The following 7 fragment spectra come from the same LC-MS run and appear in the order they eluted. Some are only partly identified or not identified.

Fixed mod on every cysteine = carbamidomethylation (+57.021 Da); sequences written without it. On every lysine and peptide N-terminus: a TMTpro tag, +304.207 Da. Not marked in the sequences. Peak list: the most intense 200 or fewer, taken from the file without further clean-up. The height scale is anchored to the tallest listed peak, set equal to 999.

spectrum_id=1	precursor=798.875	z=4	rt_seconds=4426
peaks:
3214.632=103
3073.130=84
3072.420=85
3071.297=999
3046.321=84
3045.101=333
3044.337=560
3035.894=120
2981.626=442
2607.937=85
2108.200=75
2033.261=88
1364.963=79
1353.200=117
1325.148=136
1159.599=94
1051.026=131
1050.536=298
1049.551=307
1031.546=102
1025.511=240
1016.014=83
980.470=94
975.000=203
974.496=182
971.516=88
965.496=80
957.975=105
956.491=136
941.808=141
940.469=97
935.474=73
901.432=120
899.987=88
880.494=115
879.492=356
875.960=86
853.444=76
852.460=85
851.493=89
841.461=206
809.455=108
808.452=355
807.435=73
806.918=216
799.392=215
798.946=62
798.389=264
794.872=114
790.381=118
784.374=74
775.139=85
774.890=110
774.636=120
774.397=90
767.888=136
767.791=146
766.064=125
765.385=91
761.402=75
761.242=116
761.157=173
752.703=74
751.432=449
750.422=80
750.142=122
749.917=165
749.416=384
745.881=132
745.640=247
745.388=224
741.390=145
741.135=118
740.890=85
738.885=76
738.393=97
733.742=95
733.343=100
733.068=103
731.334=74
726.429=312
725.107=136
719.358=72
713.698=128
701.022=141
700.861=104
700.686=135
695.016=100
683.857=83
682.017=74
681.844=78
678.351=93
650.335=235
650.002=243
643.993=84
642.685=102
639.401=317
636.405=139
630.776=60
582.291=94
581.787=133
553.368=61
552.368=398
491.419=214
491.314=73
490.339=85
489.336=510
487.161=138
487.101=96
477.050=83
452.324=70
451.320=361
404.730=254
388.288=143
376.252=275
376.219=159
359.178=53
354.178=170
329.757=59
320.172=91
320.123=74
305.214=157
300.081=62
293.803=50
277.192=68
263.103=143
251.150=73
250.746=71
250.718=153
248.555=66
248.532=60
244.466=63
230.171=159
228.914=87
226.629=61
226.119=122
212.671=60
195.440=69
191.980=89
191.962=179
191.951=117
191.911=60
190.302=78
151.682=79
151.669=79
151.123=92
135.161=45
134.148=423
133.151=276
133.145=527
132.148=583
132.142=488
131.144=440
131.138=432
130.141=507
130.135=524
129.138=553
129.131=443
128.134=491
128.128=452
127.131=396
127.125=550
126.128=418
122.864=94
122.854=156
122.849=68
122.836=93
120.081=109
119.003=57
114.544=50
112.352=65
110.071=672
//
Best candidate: AIFDGAST[Phospho]PTHHLS[Phospho]LHSDDSSTK (low, 45%) or AIFDGAST[Phospho]PTHHLSLHS[Phospho]DDSSTK (very low, 30%) or AIFDGAS[Phospho]TPTHHLS[Phospho]LHSDDSSTK (very low, 10%) or AIFDGAS[Phospho]TPTHHLSLHS[Phospho]DDSSTK (very low, 5%)
Fragment assignments under the best match: 110.071 = immonium H | 120.081 = immonium F | 126.128 = tag reporter | 127.125 = tag reporter | 127.131 = tag reporter | 128.128 = tag reporter | 128.134 = tag reporter | 129.131 = tag reporter | 129.138 = tag reporter | 130.135 = tag reporter | 130.141 = tag reporter | 131.138 = tag reporter | 131.144 = tag reporter | 132.142 = tag reporter | 132.148 = tag reporter | 133.145 = tag reporter | 133.151 = tag reporter | 134.148 = tag reporter | 135.161 = tag reporter | 305.214 = cleaved tag | 320.123 = int FDG | 376.252 = b1 | 451.320 = y1 | 452.324 = y1 isotope | 489.336 = b2 | 490.339 = b2 isotope | 552.368 = y2 | 553.368 = y2 isotope | 581.787 = y8-H2O++ | 582.291 = y8-H2O++ isotope | 636.405 = b3 | 639.401 = y3 | 681.844 = y10-H3PO4++ | 726.429 = y4 | 738.393 = y11-H3PO4++ | 751.432 = b4 | 806.918 = y12-H3PO4++ | 808.452 = b5 | 809.455 = b5 isotope | 841.461 = y5 | 851.493 = a6 | 879.492 = b6 | 880.494 = b6 isotope | 901.432 = b14-H3PO4++ | 956.491 = y6 | 957.975 = b15-H3PO4++ | 974.496 = y15-H3PO4++ | 975.000 = y15-H3PO4++ isotope | 1025.511 = y7-H2O | 1049.551 = b8-H3PO4

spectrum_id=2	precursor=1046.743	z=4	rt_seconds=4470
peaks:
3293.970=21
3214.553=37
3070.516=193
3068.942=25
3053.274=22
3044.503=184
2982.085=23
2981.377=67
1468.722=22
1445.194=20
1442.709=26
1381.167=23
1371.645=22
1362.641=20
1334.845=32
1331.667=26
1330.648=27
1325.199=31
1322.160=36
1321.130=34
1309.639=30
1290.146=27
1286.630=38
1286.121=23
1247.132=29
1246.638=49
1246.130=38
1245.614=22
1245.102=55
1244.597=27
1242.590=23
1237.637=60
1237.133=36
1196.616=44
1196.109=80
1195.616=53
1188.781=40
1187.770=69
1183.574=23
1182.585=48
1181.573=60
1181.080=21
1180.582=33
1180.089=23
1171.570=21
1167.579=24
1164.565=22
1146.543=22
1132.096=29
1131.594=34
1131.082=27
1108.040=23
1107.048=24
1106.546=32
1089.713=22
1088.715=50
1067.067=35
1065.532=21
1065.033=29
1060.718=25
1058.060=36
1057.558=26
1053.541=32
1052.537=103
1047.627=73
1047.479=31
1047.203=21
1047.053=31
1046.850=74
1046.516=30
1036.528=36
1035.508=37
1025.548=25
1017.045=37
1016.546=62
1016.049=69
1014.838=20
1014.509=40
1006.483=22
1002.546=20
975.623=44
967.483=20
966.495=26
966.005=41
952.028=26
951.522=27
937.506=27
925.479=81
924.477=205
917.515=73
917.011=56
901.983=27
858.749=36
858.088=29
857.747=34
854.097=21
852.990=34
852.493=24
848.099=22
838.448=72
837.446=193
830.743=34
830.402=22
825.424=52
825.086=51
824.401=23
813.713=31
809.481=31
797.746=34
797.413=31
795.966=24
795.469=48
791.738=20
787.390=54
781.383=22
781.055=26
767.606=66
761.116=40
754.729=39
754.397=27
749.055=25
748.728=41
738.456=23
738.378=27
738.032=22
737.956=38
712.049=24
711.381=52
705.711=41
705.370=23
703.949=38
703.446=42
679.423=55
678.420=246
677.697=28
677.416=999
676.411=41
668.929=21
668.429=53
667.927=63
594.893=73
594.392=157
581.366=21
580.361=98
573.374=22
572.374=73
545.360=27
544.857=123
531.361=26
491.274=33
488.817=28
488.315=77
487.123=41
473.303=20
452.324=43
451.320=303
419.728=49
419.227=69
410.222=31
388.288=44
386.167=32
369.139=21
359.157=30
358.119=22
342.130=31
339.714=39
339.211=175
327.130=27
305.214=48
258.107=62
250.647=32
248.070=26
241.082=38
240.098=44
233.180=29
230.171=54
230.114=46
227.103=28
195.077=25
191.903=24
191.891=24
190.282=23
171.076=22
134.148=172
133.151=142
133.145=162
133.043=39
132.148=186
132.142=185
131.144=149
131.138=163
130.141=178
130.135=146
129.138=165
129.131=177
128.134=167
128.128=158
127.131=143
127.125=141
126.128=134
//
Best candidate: KTHIVFAS[Phospho]DNES[Phospho]ETEETSTQEQSCPEK (moderate, 80%) or KTHIVFAS[Phospho]DNESET[Phospho]EETSTQEQSCPEK (very low, 10%)
Fragment assignments under the best match: 126.128 = tag reporter | 127.125 = tag reporter | 127.131 = tag reporter | 128.128 = tag reporter | 128.134 = tag reporter | 129.131 = tag reporter | 129.138 = tag reporter | 130.135 = tag reporter | 130.141 = tag reporter | 131.138 = tag reporter | 131.144 = tag reporter | 132.142 = tag reporter | 132.148 = tag reporter | 133.043 = immonium C(cam) | 133.145 = tag reporter | 133.151 = tag reporter | 134.148 = tag reporter | 227.103 = int PE | 230.114 = int TQ | 240.098 = int QE-H2O | 248.070 = int SC | 258.107 = int QE | 305.214 = cleaved tag | 339.211 = y3++ | 339.714 = y3++ isotope | 359.157 = int TQE | 386.167 = int QEQ | 410.222 = y4-H2O++ | 419.227 = y4++ | 419.728 = y4++ isotope | 451.320 = y1 | 452.324 = y1 isotope | 488.315 = b3++ | 488.817 = b3++ isotope | 544.857 = b4++ | 545.360 = b4++ isotope | 580.361 = y2 | 581.366 = y2 isotope | 594.392 = b5++ | 594.893 = b5++ isotope | 667.927 = b6++ | 668.429 = b6++ isotope | 668.929 = b6++ 2nd isotope | 677.416 = y3 | 678.420 = y3 isotope | 679.423 = y3 2nd isotope | 703.446 = b7++ | 703.949 = b7++ isotope | 737.956 = b8-H3PO4++ | 738.456 = b8-H3PO4++ isotope | 795.469 = b9-H3PO4++ | 795.966 = b9-H3PO4++ isotope | 837.446 = y4 | 838.448 = y4 isotope | 852.493 = b10-H3PO4++ | 852.990 = b10-H3PO4++ isotope | 917.011 = b11-H3PO4++ | 917.515 = b11-H3PO4++ isotope | 924.477 = y5 | 925.479 = y5 isotope | 966.005 = b11++ | 975.623 = b3 | 1035.508 = y6-NH3 | 1052.537 = y6 | 1053.541 = y6 isotope | 1060.718 = a4 | 1065.033 = b13-H3PO4++ | 1065.532 = b13-H3PO4++ isotope | 1088.715 = b4 | 1089.713 = b4 isotope | 1181.573 = y7 | 1182.585 = y7 isotope | 1187.770 = b5 | 1188.781 = b5 isotope | 1244.597 = b16-H3PO4++ | 1245.102 = b16-H3PO4++ isotope | 1245.614 = b16-H3PO4++ 2nd isotope | 1309.639 = y8 | 1334.845 = b6

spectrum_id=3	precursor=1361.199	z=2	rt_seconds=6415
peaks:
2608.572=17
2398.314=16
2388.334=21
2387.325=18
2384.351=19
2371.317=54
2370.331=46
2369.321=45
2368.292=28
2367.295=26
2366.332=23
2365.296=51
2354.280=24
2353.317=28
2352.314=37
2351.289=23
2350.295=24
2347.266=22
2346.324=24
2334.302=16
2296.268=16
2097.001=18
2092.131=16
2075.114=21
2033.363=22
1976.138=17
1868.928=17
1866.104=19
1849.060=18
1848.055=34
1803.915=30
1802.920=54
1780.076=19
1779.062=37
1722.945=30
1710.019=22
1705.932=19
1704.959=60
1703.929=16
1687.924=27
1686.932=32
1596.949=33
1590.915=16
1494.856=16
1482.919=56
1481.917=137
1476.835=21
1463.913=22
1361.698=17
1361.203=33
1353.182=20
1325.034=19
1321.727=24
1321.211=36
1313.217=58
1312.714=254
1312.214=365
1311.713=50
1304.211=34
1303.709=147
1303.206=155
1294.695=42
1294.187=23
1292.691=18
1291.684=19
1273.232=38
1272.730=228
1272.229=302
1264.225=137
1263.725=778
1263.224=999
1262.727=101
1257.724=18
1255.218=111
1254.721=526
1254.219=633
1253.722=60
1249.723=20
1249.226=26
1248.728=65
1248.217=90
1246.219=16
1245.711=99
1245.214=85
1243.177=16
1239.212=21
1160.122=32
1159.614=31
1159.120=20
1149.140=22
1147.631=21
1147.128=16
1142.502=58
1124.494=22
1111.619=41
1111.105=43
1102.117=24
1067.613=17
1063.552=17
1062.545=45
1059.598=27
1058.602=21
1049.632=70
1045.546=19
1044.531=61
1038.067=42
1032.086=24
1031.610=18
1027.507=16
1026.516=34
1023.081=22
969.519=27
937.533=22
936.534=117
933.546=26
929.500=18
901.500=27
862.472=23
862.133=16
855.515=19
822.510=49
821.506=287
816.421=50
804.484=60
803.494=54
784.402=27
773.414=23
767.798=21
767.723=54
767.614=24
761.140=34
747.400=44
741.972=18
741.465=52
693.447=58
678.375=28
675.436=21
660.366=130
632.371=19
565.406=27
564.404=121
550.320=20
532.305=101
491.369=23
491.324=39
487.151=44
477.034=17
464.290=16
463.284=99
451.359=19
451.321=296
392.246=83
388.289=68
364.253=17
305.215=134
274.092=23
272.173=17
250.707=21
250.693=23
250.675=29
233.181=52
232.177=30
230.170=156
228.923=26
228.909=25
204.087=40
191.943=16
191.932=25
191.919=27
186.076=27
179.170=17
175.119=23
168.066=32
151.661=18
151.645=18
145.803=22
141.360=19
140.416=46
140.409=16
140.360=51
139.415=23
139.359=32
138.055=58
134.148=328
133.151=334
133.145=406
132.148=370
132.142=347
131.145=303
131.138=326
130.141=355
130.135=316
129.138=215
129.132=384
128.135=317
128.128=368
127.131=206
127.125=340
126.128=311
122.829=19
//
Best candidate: SAS[Phospho]QSS[Phospho]LDKLDQELK (low, 50%) or SASQS[Phospho]S[Phospho]LDKLDQELK (low, 45%)
Fragment assignments under the best match: 126.128 = tag reporter | 127.125 = tag reporter | 127.131 = tag reporter | 128.128 = tag reporter | 128.135 = tag reporter | 129.132 = tag reporter | 129.138 = tag reporter | 130.135 = tag reporter | 130.141 = tag reporter | 131.138 = tag reporter | 131.145 = tag reporter | 132.142 = tag reporter | 132.148 = tag reporter | 133.145 = tag reporter | 133.151 = tag reporter | 134.148 = tag reporter | 305.215 = cleaved tag | 364.253 = a1 | 392.246 = b1 | 451.321 = y1 | 463.284 = b2 | 464.290 = b2 isotope | 532.305 = b3-H3PO4 | 564.404 = y2 | 565.406 = y2 isotope | 660.366 = b4-H3PO4 | 675.436 = y3-H2O | 693.447 = y3 | 741.465 = y7++ | 741.972 = y7++ isotope | 747.400 = b5-H3PO4 | 803.494 = y4-H2O | 804.484 = y4-NH3 | 821.506 = y4 | 822.510 = y4 isotope | 855.515 = y9++ | 933.546 = y11-H3PO4++ | 936.534 = y5 | 937.533 = y5 isotope | 1031.610 = y6-H2O | 1142.502 = b8-H3PO4 | 1312.214 = precursor-H3PO4++ | 1312.714 = precursor-H3PO4++ isotope | 1313.217 = precursor-H3PO4++ 2nd isotope | 1361.203 = precursor++ | 1361.698 = precursor++ isotope | 1463.913 = y7-H2O | 1481.917 = y7 | 1482.919 = y7 isotope | 1596.949 = y8 | 1710.019 = y9 | 1779.062 = y10-H3PO4 | 1780.076 = y10-H3PO4 isotope | 1802.920 = b11-H3PO4 | 1803.915 = b11-H3PO4 isotope | 2092.131 = y12

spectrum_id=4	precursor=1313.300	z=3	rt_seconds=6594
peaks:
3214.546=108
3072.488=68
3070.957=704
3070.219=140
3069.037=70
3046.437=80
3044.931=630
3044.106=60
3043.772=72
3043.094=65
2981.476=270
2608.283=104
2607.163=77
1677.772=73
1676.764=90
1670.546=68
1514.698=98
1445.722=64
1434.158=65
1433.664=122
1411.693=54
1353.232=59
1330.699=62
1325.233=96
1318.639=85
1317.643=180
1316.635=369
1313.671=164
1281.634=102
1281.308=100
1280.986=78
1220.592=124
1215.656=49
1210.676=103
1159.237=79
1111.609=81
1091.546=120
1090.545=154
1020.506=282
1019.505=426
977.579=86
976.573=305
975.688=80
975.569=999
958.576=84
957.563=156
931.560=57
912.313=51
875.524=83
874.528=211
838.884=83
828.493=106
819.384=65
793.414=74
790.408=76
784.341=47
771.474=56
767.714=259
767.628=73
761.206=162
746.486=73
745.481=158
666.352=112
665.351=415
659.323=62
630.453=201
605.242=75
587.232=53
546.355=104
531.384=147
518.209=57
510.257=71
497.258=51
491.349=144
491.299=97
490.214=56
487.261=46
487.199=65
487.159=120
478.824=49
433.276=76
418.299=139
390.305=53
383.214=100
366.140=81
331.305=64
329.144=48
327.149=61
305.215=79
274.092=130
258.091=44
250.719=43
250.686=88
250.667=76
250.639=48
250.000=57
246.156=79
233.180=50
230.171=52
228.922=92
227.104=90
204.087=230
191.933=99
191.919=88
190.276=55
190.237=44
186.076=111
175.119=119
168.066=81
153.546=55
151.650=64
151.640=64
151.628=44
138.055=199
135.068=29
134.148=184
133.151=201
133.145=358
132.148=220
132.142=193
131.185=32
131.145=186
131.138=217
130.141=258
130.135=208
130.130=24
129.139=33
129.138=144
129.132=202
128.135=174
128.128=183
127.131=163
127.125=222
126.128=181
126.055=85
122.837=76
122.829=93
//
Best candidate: LIVDETPPCYSLTSSASSLS[Phospho]EPEAPEQPANHAR (low, 40%) or LIVDETPPCYSLTS[Phospho]SASSLSEPEAPEQPANHAR (very low, 10%) or LIVDETPPCYSLTSSAS[Phospho]SLSEPEAPEQPANHAR (very low, 10%) or LIVDETPPCYSLTSS[Phospho]ASSLSEPEAPEQPANHAR (very low, 10%)
Fragment assignments under the best match: 126.128 = tag reporter | 127.125 = tag reporter | 127.131 = tag reporter | 128.128 = tag reporter | 128.135 = tag reporter | 129.132 = tag reporter | 129.138 = tag reporter | 129.139 = tag reporter | 130.130 = tag reporter | 130.135 = tag reporter | 130.141 = tag reporter | 131.138 = tag reporter | 131.145 = tag reporter | 132.142 = tag reporter | 132.148 = tag reporter | 133.145 = tag reporter | 133.151 = tag reporter | 134.148 = tag reporter | 175.119 = y1 | 246.156 = y2 | 305.215 = cleaved tag | 383.214 = y3 | 390.305 = a1 | 418.299 = b1 | 497.258 = y4 | 510.257 = y9++ | 518.209 = int PPCY | 531.384 = b2 | 605.242 = int PPCYS | 630.453 = b3 | 665.351 = y6 | 666.352 = y6 isotope | 745.481 = b4 | 746.486 = b4 isotope | 793.414 = y7 | 874.528 = b5 | 875.524 = b5 isotope | 957.563 = b6-H2O | 975.569 = b6 | 976.573 = b6 isotope | 977.579 = b6 2nd isotope | 1019.505 = y9 | 1020.506 = y9 isotope | 1090.545 = y10 | 1091.546 = y10 isotope | 1316.635 = y12 | 1317.643 = y12 isotope | 1318.639 = y12 2nd isotope | 1514.698 = y14-H3PO4

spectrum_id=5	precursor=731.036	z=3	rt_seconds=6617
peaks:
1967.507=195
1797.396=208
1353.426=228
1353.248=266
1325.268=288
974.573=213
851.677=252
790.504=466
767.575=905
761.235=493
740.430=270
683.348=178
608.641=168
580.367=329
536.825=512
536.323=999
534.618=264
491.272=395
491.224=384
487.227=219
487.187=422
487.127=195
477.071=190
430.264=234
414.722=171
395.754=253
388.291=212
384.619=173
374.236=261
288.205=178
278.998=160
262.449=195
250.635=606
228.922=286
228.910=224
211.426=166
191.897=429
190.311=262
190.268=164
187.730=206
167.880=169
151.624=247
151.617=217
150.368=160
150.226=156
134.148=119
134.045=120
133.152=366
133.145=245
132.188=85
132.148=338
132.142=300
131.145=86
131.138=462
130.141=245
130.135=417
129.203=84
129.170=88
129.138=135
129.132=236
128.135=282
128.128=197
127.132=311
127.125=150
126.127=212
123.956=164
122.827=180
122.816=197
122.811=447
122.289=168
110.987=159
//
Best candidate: S[Phospho]PSLS[Phospho]PSPPSPIEK (low, 60%) or SPSLS[Phospho]PS[Phospho]PPSPIEK (very low, 10%) or S[Phospho]PS[Phospho]LSPSPPSPIEK (very low, 5%) or SPS[Phospho]LS[Phospho]PSPPSPIEK (very low, 5%)
Fragment assignments under the best match: 126.127 = tag reporter | 127.125 = tag reporter | 127.132 = tag reporter | 128.128 = tag reporter | 128.135 = tag reporter | 129.132 = tag reporter | 129.138 = tag reporter | 130.135 = tag reporter | 130.141 = tag reporter | 131.138 = tag reporter | 131.145 = tag reporter | 132.142 = tag reporter | 132.148 = tag reporter | 133.145 = tag reporter | 133.152 = tag reporter | 134.148 = tag reporter | 395.754 = y4++ | 430.264 = y5-H2O++ | 536.323 = y7++ | 536.825 = y7++ isotope | 580.367 = y2 | 790.504 = y4 | 974.573 = y6

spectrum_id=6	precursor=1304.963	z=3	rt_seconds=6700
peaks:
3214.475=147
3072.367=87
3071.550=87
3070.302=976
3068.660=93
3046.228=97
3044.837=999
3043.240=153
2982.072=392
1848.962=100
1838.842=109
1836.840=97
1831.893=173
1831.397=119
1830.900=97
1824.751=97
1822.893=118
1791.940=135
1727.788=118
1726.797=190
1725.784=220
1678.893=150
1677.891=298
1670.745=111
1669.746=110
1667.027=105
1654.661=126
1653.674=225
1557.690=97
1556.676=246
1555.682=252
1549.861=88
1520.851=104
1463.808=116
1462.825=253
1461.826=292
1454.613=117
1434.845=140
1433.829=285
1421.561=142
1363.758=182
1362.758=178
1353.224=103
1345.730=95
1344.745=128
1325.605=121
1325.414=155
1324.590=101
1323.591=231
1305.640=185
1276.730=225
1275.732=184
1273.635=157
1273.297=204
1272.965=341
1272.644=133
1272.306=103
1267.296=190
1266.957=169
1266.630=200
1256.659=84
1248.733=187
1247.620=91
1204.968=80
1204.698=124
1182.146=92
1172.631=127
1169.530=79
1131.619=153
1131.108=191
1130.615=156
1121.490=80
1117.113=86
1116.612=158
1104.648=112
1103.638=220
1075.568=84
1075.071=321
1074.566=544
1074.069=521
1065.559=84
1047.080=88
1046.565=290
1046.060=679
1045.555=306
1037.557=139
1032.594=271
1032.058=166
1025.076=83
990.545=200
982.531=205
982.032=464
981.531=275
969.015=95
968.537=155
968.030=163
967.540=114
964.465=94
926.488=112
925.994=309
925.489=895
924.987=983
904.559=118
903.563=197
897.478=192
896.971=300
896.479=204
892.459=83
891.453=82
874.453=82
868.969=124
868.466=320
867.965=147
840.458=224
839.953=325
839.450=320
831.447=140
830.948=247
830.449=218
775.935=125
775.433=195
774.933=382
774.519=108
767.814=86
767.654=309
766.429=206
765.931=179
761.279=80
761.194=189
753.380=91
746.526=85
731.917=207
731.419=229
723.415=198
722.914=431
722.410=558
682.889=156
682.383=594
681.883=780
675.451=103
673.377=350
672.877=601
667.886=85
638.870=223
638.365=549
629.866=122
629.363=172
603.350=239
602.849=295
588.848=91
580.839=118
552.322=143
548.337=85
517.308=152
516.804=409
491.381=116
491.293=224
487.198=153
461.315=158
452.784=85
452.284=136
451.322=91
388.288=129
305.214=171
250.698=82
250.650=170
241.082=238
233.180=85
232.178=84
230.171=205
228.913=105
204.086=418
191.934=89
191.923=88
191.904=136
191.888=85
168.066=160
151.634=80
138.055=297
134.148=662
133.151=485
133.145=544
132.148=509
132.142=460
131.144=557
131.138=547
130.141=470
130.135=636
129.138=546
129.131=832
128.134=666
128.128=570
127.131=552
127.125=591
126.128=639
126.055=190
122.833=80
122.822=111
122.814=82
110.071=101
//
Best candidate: RLTVEEATASVSEGGGLQGITMKDS[Phospho]DEEEEG (very high, 99%)
Fragment assignments: 126.128 = tag reporter | 127.125 = tag reporter | 127.131 = tag reporter | 128.128 = tag reporter | 128.134 = tag reporter | 129.131 = tag reporter | 129.138 = tag reporter | 130.135 = tag reporter | 130.141 = tag reporter | 131.138 = tag reporter | 131.144 = tag reporter | 132.142 = tag reporter | 132.148 = tag reporter | 133.145 = tag reporter | 133.151 = tag reporter | 134.148 = tag reporter | 305.214 = cleaved tag | 452.284 = b5++ | 452.784 = b5++ isotope | 461.315 = b1 | 516.804 = b6++ | 517.308 = b6++ isotope | 548.337 = int KD | 552.322 = b7++ | 602.849 = b8++ | 603.350 = b8++ isotope | 629.363 = b9-H2O++ | 629.866 = b9-H2O++ isotope | 638.365 = b9++ | 638.870 = b9++ isotope | 672.877 = b10-H2O++ | 673.377 = b10-H2O++ isotope | 675.451 = b3 | 681.883 = b10++ | 682.383 = b10++ isotope | 682.889 = b10++ 2nd isotope | 722.410 = b11-H2O++ | 722.914 = b11-H2O++ isotope | 723.415 = b11-H2O++ 2nd isotope | 731.419 = b11++ | 731.917 = b11++ isotope | 746.526 = a4 | 765.931 = b12-H2O++ | 766.429 = b12-NH3++ | 767.814 = y10-H2O++ | 774.519 = b4 | 774.933 = b12++ | 775.433 = b12++ isotope | 775.935 = b12++ 2nd isotope | 830.449 = b13-H2O++ | 830.948 = b13-NH3++ | 831.447 = b13-NH3++ isotope | 839.450 = b13++ | 839.953 = b13++ isotope | 840.458 = b13++ 2nd isotope | 867.965 = b14++ | 896.479 = b15++ | 903.563 = b5 | 904.559 = b5 isotope | 924.987 = b16++ | 925.489 = b16++ isotope | 925.994 = b16++ 2nd isotope | 926.488 = b16++ 3rd isotope | 981.531 = b17++ | 982.032 = b17++ isotope | 982.531 = b17++ 2nd isotope | 1032.594 = b6 | 1045.555 = b18++ | 1046.060 = b18++ isotope | 1046.565 = b18++ 2nd isotope | 1065.559 = b19-NH3++ | 1074.069 = b19++ | 1074.566 = b19++ isotope | 1075.071 = b19++ 2nd isotope | 1075.568 = b19++ 3rd isotope | 1103.638 = b7 | 1104.648 = b7 isotope | 1130.615 = b20++ | 1131.108 = b20++ isotope | 1131.619 = b20++ 2nd isotope | 1172.631 = b21-NH3++ | 1204.698 = b8 | 1272.306 = precursor-H3PO4+++ | 1272.644 = precursor-H3PO4+++ isotope | 1275.732 = b9 | 1276.730 = b9 isotope | 1323.591 = y9-H3PO4 | 1324.590 = y9-H3PO4 isotope | 1344.745 = b10-H2O | 1345.730 = b10-NH3 | 1362.758 = b10 | 1363.758 = b10 isotope | 1421.561 = y9 | 1433.829 = a11 | 1454.613 = y10-H3PO4 | 1461.826 = b11 | 1462.825 = b11 isotope | 1555.682 = y11-H3PO4 | 1556.676 = y11-H3PO4 isotope | 1557.690 = y11-H3PO4 2nd isotope | 1653.674 = y11 | 1677.891 = b13 | 1678.893 = b13 isotope | 1725.784 = y13-H3PO4 | 1726.797 = y13-H3PO4 isotope | 1727.788 = y13-H3PO4 2nd isotope | 1791.940 = b15 | 1848.962 = b16

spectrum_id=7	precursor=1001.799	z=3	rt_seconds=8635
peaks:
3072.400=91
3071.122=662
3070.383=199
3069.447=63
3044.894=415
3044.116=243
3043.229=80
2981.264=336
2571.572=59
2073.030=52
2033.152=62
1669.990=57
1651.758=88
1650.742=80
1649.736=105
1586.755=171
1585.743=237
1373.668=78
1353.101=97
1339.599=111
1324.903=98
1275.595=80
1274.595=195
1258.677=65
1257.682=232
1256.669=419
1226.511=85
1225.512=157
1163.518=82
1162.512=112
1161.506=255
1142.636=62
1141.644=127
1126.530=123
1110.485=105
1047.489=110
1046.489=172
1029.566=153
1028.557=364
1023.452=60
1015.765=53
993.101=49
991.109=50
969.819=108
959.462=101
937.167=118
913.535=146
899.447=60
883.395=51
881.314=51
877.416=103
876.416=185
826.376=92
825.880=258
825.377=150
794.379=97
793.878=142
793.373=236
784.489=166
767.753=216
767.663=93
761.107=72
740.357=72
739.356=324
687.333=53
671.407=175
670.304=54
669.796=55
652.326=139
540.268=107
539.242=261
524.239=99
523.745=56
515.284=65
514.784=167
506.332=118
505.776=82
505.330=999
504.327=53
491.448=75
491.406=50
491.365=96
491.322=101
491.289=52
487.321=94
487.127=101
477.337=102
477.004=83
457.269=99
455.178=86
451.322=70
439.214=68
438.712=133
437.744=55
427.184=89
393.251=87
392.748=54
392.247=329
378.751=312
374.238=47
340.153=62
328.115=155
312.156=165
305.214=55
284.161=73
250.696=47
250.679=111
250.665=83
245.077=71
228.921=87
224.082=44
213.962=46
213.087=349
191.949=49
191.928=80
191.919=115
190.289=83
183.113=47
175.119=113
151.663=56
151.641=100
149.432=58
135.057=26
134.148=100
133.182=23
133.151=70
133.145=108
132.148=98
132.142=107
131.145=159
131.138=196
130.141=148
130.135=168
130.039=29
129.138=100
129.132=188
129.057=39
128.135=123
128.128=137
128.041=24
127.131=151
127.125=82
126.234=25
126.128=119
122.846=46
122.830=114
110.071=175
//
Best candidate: SLPS[Phospho]LEDIDPDVLDSM[Oxidation]HSLGCFR (very high, 99%)
Fragment assignments: 110.071 = immonium H | 126.128 = tag reporter | 127.125 = tag reporter | 127.131 = tag reporter | 128.128 = tag reporter | 128.135 = tag reporter | 129.132 = tag reporter | 129.138 = tag reporter | 130.135 = tag reporter | 130.141 = tag reporter | 131.138 = tag reporter | 131.145 = tag reporter | 132.142 = tag reporter | 132.148 = tag reporter | 133.145 = tag reporter | 133.151 = tag reporter | 134.148 = tag reporter | 175.119 = y1 | 305.214 = cleaved tag | 312.156 = int PDV | 328.115 = int DPD | 392.247 = b1 | 393.251 = b1 isotope | 427.184 = int DPDV | 438.712 = y7++ | 439.214 = y7++ isotope | 477.337 = a2 | 487.321 = b2-H2O | 505.330 = b2 | 506.332 = b2 isotope | 539.242 = y4 | 540.268 = int PDVLD | 652.326 = y5 | 669.796 = y11++ | 670.304 = y11++ isotope | 671.407 = b4-H3PO4 | 739.356 = y6 | 740.357 = y6 isotope | 784.489 = b5-H3PO4 | 793.373 = y14-CH4SO++ | 793.878 = y14-CH4SO++ isotope | 794.379 = y14-CH4SO++ 2nd isotope | 825.377 = y14++ | 825.880 = y14++ isotope | 826.376 = y14++ 2nd isotope | 876.416 = y7 | 877.416 = y7 isotope | 913.535 = b6-H3PO4 | 1023.452 = y8 | 1028.557 = b7-H3PO4 | 1029.566 = b7-H3PO4 isotope | 1046.489 = y9-CH4SO | 1047.489 = y9-CH4SO isotope | 1110.485 = y9 | 1126.530 = b7 | 1141.644 = b8-H3PO4 | 1161.506 = y10-CH4SO | 1162.512 = y10-CH4SO isotope | 1163.518 = y10-CH4SO 2nd isotope | 1225.512 = y10 | 1226.511 = y10 isotope | 1256.669 = b9-H3PO4 | 1257.682 = b9-H3PO4 isotope | 1258.677 = b9-H3PO4 2nd isotope | 1274.595 = y11-CH4SO | 1275.595 = y11-CH4SO isotope | 1373.668 = y12-CH4SO | 1585.743 = y14-CH4SO | 1586.755 = y14-CH4SO isotope | 1649.736 = y14 | 1650.742 = y14 isotope | 1651.758 = y14 2nd isotope

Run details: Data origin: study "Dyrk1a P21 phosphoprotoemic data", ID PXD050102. Species: Mus musculus. Whole brains snap-frozen, trypsin-digested, fractionated by solid-phase extraction; phosphopeptides enriched by site-specific antibody immunoaffinity (protein A beads); LC-MS/MS on Orbitrap Fusion. Sample conditions: material: whole brain; time: postnatal day 21; extract: phosphopeptide immunoaffinity enrichment. The protease used was trypsin. Mass spectrometer Orbitrap Fusion, fragmentation HCD.